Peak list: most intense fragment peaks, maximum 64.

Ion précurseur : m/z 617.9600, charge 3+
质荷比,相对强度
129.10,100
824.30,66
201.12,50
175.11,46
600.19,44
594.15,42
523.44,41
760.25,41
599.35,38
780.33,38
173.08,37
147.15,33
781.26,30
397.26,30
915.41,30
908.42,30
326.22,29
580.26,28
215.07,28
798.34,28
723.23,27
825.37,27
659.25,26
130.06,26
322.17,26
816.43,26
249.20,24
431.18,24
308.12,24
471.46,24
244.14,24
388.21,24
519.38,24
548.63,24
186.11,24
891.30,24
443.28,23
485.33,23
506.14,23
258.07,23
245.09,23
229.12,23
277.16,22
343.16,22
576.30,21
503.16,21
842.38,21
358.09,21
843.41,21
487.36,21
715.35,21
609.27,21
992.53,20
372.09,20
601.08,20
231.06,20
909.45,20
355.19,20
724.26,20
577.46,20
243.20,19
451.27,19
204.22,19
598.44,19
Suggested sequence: AEVGKDESVITEEM[+15.9949]NGK
Probability correct: 99%
Competing matches: nothing close
Molecular formula: C75H126N20O32S; Monoisotopic mass: 1850.8568 Da; Precursor mass error: +0.8 ppm; Intensity explained: 33%; Bond coverage: 10 of 16; Neutral mass: 1850.858 Da
Peak identities:
* 129.10 = y1-H2O
* 147.15 = y1
* 173.08 = a2
* 186.11 = y2-H2O
* 201.12 = b2
* 204.22 = y2
* 243.20 = b5^2
* 485.33 = b5
* 594.15 = y5
* 600.19 = b6
* 601.08 = b6 13C
* 723.23 = y6
* 816.43 = b8
* 824.30 = y7
* 825.37 = y7 13C
* 915.41 = b9

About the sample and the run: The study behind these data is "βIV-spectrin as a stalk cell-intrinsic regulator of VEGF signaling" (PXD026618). Sample: Mus musculus. Sample conditions: material: endothelial cells. The measurements were made on Orbitrap Fusion Lumos. Fragment masses are of low resolution, good to about 0.5 m/z.